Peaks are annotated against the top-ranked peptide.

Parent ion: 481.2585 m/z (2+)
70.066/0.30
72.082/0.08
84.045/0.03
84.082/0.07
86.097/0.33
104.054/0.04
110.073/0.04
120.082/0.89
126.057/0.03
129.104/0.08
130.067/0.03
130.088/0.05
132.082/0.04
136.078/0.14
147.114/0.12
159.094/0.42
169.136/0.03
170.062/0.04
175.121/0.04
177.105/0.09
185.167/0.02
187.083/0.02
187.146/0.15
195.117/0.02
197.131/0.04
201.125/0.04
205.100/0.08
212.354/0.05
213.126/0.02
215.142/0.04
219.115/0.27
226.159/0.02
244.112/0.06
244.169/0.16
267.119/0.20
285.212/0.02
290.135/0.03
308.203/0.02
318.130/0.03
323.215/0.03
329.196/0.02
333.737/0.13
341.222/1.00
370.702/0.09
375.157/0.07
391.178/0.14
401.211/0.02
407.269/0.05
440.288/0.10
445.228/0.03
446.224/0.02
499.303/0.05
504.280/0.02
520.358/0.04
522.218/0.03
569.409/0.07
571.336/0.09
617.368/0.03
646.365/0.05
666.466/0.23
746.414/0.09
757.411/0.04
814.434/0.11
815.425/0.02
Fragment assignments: y1 +K (147.114), y2 +P (244.169), y3 +P (341.222), y4 +V (440.288), y5 +M (571.336), y6 +W (757.411), y7 +G (814.434), b2 +FG (205.100), b3 +W (391.178), b4 +M (522.218), y1-H2O (129.104), y1-NH3 (130.088), y2-H2O (226.159), y6-NH3²⁺ (370.702), a2 (177.105), int. VP-CO (169.136), int. VP (197.131), int. GW (244.112), int. WM-CO (290.135), int. WM (318.130), immonium P (70.066), immonium V (72.082), immonium K-NH3 (84.082), immonium M (104.054), immonium F (120.082), immonium W (159.094)
Proposed sequence: FGWMVPPK
How sure: firm
Modifications: none
Chemical formula: C48H68N10O9S
Calculated mass: 960.4891 Da
Error: +13.8 ppm
Share of listed intensity explained: 62%
Bond coverage: 7 of 7
Source protein: Delta(24)-sterol reductase (DHCR24, Q15392)
Protein positions: 355-362
Organism: Homo sapiens
Termini: one end was not made by the enzyme

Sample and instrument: Organism of origin: Homo sapiens. Recorded for this sample: strain: HK-2; material: cells. Cleavage enzyme: trypsin. Measured on Q Exactive (HCD).